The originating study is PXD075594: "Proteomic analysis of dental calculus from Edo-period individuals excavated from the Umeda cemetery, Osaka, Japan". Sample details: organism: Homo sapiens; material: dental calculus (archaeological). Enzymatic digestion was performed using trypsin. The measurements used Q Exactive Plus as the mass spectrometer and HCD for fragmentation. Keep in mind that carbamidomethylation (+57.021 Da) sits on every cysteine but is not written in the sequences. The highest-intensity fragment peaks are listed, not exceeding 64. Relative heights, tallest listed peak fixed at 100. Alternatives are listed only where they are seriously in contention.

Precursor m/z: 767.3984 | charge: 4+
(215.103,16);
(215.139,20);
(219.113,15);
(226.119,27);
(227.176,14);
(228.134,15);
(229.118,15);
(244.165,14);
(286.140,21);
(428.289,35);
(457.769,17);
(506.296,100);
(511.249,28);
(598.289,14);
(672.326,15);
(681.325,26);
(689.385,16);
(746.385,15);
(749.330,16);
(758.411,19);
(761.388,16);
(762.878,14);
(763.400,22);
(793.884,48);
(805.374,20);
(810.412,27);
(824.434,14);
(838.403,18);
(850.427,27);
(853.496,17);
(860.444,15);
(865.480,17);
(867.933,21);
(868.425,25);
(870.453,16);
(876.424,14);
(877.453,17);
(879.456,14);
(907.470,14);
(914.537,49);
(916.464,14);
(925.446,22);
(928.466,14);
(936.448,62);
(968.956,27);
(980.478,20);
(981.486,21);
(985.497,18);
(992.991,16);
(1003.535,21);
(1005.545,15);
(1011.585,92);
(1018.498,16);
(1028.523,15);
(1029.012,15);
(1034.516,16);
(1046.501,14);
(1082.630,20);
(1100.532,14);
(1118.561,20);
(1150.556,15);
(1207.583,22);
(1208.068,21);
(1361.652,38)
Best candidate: FAQ(+0.98)HLLDRDYTPQIGDIAPPKVDVASAK
Estimated confidence: 0.85
Monoisotopic mass: 3065.5822 Da
Explained intensity: 47%
Bond coverage: 9 of 27
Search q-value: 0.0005
Neutral mass: 3065.564 Da
Residues whose order the peaks leave open: F1-A2, Q3-T11, P12-Q13, G15-D16, P20-K21, V22-K28
Assigned peaks: y10²⁺ (506.296), y10 (1011.585), b16²⁺ (936.448), y9 (914.537), b13²⁺ (793.884), b11 (1361.652), internal PQIGD (511.249), b14²⁺ (850.427), internal PQ (226.119), b11²⁺ (681.325), internal IGD (286.140), y11 (1082.630), y9²⁺ (457.769), y7 (689.385), internal VD (215.103), b17²⁺ (992.991), b11-H2O²⁺ (672.326), b2 (219.113), internal LD (229.118), b18²⁺ (1028.523), internal LL (227.176)